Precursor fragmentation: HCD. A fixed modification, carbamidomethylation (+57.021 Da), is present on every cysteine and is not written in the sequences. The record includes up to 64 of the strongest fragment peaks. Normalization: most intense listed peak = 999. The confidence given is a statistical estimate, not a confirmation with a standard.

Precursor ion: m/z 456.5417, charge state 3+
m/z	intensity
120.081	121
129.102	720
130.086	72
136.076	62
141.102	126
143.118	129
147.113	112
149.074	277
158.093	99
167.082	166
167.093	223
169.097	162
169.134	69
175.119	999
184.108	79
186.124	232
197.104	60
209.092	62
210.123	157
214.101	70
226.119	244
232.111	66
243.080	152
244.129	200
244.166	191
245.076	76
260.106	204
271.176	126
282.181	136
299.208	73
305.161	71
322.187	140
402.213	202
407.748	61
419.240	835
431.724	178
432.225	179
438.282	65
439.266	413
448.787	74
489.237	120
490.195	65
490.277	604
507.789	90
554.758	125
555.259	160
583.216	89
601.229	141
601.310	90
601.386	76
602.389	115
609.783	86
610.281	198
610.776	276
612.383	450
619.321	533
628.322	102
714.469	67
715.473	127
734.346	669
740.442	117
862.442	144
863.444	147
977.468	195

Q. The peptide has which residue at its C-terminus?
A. Arginine (R)

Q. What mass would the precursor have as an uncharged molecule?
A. In daltons, 1366.603, from (m/z − 1.00728) × 3.

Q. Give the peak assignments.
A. y1 +R = 175.12 | y2 +F = 322.19 | y3 +P = 419.24 | y3^2 = 210.12 | y4 +A = 490.28 | y5 +E = 619.32 | y6 +D = 734.35 | y7 +K = 862.44 | y7^2 = 431.72 | y8 +D = 977.47 | y8^2 = 489.24 | y9^2 +M = 554.76 | b2 +MQ = 260.11 | y1-NH3 = 158.09 | y2-NH3 = 305.16 | y3-NH3 = 402.21 | y5-H2O = 601.31 | y10-H2O^2 = 609.78 | b2-NH3 = 243.08 | a2 = 232.11 | internal AP-CO = 141.10 | internal AP = 169.10 | internal DK = 244.13 | internal DE = 245.08 | internal MDKD = 490.20 | immonium F = 120.08 | y7^2+i = 432.23 | y9^2+i = 555.26 | y7+i = 863.44

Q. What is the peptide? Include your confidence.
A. MQMDKDEAPFR
Confidence in the match: 99%
Other possibilities: none in contention

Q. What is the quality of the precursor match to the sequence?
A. That is an error of +1.7 ppm, since the calculated m/z is 456.5409.

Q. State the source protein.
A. Microsomal triglyceride transfer protein large subunit (MTTP, P55157), residues 828 to 838.